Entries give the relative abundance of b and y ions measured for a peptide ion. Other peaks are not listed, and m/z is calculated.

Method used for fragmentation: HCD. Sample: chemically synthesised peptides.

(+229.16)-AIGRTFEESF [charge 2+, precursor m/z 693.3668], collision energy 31
166.086 = 32 (y1)
253.118 = 31 (y2)
301.207 = 43 (b1)
364.734 = 5 (b5++)
414.291 = 27 (b2)
438.269 = 5 (b6++)
471.313 = 10 (b3)
502.790 = 47 (b7++)
567.311 = 100 (b8++)
610.827 = 75 (b9++)
972.442 = 29 (y8)
1004.573 = 12 (b7)
1085.526 = 45 (y9)
1133.615 = 11 (b8)

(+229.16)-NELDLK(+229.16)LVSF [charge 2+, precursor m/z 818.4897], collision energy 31
253.118 = 1 (y2)
344.213 = 7 (b1)
473.256 = 13 (b2)
586.358 = 37 (b6++)
642.900 = 57 (b7++)
692.434 = 100 (b8++)
701.367 = 49 (b4)
735.950 = 38 (b9++)
814.451 = 9 (b5)
822.529 = 8 (y5)
935.613 = 35 (y6)
1050.640 = 9 (y7)
1163.724 = 10 (y8)
1171.709 = 2 (b6)
1292.766 = 6 (y9)

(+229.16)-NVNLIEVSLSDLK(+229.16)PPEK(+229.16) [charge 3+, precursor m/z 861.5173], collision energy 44
301.689 = 4 (y3++)
344.213 = 51 (b1)
350.216 = 3 (y4++)
376.276 = 32 (y1)
443.282 = 25 (b2)
505.318 = 9 (y2)
528.845 = 5 (y5++)
557.324 = 60 (b3)
585.387 = 4 (y6++)
602.371 = 47 (y3)
670.409 = 44 (b4)
699.424 = 100 (y4)
783.493 = 24 (b5)
786.474 = 2 (y10++)
912.535 = 31 (b6)
1011.604 = 11 (b7)
1013.614 = 2 (y14++)
1056.682 = 3 (y5)
1098.636 = 7 (b8)
1211.720 = 2 (b9)
1413.779 = 5 (b11)
1526.863 = 2 (b12)

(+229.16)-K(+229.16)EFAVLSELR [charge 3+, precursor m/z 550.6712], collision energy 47
175.119 = 81 (y1)
288.203 = 90 (y2)
294.218 = 7 (b1++)
358.739 = 49 (b2++)
417.246 = 3 (y3)
432.273 = 55 (b3++)
467.792 = 100 (b4++)
504.278 = 9 (y4)
517.326 = 58 (b5++)
573.868 = 17 (b6++)
587.428 = 4 (b1)
617.362 = 17 (y5)
681.905 = 1 (b8++)
716.430 = 8 (y6)
738.447 = 2 (b9++)
787.467 = 8 (y7)
863.539 = 4 (b3)
1033.645 = 4 (b5)
1063.578 = 3 (y9)

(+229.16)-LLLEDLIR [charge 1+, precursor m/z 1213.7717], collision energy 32
175.119 = 24 (y1)
288.203 = 6 (y2)
343.254 = 15 (b1)
401.287 = 86 (y3)
456.338 = 29 (b2)
516.314 = 40 (y4)
569.422 = 22 (b3)
645.357 = 5 (y5)
698.465 = 26 (b4)
758.441 = 7 (y6)
813.492 = 100 (b5)
871.525 = 8 (y7)
926.576 = 80 (b6)
1039.660 = 81 (b7)

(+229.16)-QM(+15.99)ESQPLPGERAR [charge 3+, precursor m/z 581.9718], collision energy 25
175.119 = 11 (y1)
201.632 = 30 (y3++)
246.156 = 2 (y2)
343.191 = 41 (y6++)
358.229 = 7 (b1)
448.259 = 35 (y8++)
505.264 = 3 (b2)
512.288 = 4 (y9++)
555.804 = 49 (y10++)
588.321 = 5 (y5)
634.307 = 32 (b3)
685.374 = 100 (y6)
693.843 = 7 (y12++)
721.339 = 7 (b4)
749.880 = 3 (b11++)
785.398 = 26 (b12++)
849.397 = 78 (b5)
895.511 = 21 (y8)
1059.534 = 13 (b7)
1342.651 = 10 (b10)

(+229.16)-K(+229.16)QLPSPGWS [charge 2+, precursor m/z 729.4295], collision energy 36
292.129 = 19 (y2)
349.151 = 8 (y3)
446.203 = 65 (y4)
463.315 = 21 (b4++)
506.831 = 100 (b5++)
555.358 = 6 (b6++)
583.869 = 87 (b7++)
587.428 = 43 (b1)
630.288 = 9 (y6)
676.908 = 18 (b8++)
715.487 = 88 (b2)
828.571 = 87 (b3)
1012.656 = 57 (b5)
1166.730 = 31 (b7)

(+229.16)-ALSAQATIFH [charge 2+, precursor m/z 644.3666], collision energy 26
156.077 = 100 (y1)
301.207 = 4 (b1)
303.145 = 82 (y2)
414.291 = 3 (b2)
416.229 = 7 (y3)
501.323 = 2 (b3)
517.277 = 3 (y4)
572.361 = 3 (b4)
588.314 = 2 (y5)
700.419 = 5 (b5)
771.456 = 6 (b6)
872.504 = 14 (b7)
985.588 = 18 (b8)
1132.656 = 21 (b9)

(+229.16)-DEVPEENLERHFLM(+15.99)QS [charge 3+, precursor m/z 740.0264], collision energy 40
106.050 = 8 (y1)
234.108 = 7 (y2)
345.197 = 31 (b1)
381.144 = 6 (y3)
474.240 = 97 (b2)
573.308 = 100 (b3)
670.361 = 2 (b4)
720.862 = 44 (b10++)
789.391 = 30 (b11++)
799.404 = 17 (b5)
862.926 = 11 (b12++)
919.468 = 6 (b13++)
928.446 = 9 (b6)
1042.489 = 6 (b7)
1155.573 = 2 (b8)
1284.616 = 3 (b9)

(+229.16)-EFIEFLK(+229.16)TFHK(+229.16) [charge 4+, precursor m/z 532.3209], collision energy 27
257.171 = 44 (y2++)
330.705 = 8 (y3++)
373.574 = 4 (y5+++)
376.276 = 31 (y1)
381.229 = 19 (y4++)
411.269 = 6 (y6+++)
460.292 = 35 (y7+++)
503.306 = 7 (y8+++)
506.281 = 18 (b2)
513.335 = 100 (y2)
559.858 = 33 (y5++)
584.336 = 20 (b10+++)
616.400 = 19 (y6++)
619.365 = 20 (b3)
660.403 = 12 (y3)
683.413 = 35 (b7++)
689.934 = 20 (y7++)
733.937 = 38 (b8++)
748.408 = 45 (b4)
754.456 = 10 (y8++)
761.451 = 12 (y4)
807.471 = 35 (b9++)
895.476 = 21 (b5)

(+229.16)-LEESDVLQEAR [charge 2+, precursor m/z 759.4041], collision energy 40
175.119 = 54 (y1)
246.156 = 50 (y2)
343.254 = 22 (b1)
375.199 = 6 (y3)
472.297 = 21 (b2)
503.257 = 6 (y4)
601.339 = 14 (b3)
616.341 = 6 (y5)
688.371 = 7 (b4)
715.410 = 45 (y6)
803.398 = 100 (b5)
830.437 = 4 (y7)
902.467 = 35 (b6)
917.469 = 11 (y8)
1015.551 = 13 (b7)
1046.511 = 11 (y9)
1143.609 = 4 (b8)
1175.554 = 9 (y10)
1272.652 = 1 (b9)

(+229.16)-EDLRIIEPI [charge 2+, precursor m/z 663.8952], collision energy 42
132.102 = 11 (y1)
229.155 = 92 (y2)
359.213 = 21 (b1)
372.216 = 65 (b4++)
428.758 = 13 (b5++)
474.240 = 100 (b2)
485.300 = 14 (b6++)
549.821 = 27 (b7++)
587.324 = 21 (b3)
598.348 = 4 (b8++)
740.466 = 17 (y6)
743.425 = 6 (b4)
853.551 = 47 (y7)
856.509 = 3 (b5)
968.578 = 6 (y8)
969.593 = 5 (b6)
1098.636 = 5 (b7)

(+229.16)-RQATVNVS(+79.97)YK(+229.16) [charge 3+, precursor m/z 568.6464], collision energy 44
193.639 = 10 (b1++)
257.669 = 14 (b2++)
293.187 = 10 (b3++)
343.711 = 47 (b4++)
376.276 = 91 (y1)
386.271 = 24 (b1)
393.245 = 19 (b5++)
450.267 = 100 (b6++)
499.801 = 5 (b7++)
514.330 = 4 (b2)
539.339 = 50 (y2)
560.286 = 2 (y7++)
585.367 = 6 (b3)
686.415 = 20 (b4)
785.483 = 13 (b5)
899.526 = 27 (b6)
998.594 = 2 (b7)

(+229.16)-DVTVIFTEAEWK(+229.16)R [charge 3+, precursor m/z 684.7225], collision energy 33
175.119 = 58 (y1)
345.197 = 46 (b1)
359.732 = 48 (y3++)
444.266 = 14 (b2)
459.772 = 100 (y5++)
545.313 = 20 (b3)
574.817 = 14 (y7++)
644.382 = 57 (b4)
648.351 = 21 (y8++)
704.893 = 12 (y9++)
754.427 = 14 (y10++)
757.466 = 59 (b5)
804.951 = 20 (y11++)
854.485 = 24 (y12++)
904.534 = 16 (b6)
918.536 = 13 (y5)
939.524 = 23 (b12++)
1005.582 = 11 (b7)
1134.624 = 12 (b8)
1148.626 = 8 (y7)
1295.695 = 6 (y8)